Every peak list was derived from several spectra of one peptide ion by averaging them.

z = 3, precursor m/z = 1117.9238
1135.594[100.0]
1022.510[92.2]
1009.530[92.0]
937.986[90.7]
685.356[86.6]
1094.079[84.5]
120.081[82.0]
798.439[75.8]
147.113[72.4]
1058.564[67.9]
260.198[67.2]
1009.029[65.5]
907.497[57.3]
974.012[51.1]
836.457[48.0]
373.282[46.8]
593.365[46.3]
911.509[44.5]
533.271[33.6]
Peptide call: DGVTAQIIILTVSDASSDVFALIDAGADGYLLK 90%
Modifications: none
Protein match: Nitrate/nitrite response regulator protein NarP (narP, P31802)
Residues: 77-109
Residues the ladder does not order: D1-I7, I9-L22, G26-D28, G29-Y30
Peak labels: 1135.594 (y11), 1022.510 (y10), 685.356 (b7), 120.081 (F immonium), 798.439 (b8), 147.113 (y1), 260.198 (y2), 907.497 (y9), 836.457 (y8), 373.282 (y3), 593.365 (y5)

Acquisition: The sample is from Escherichia coli. Fragmentation used: HCD.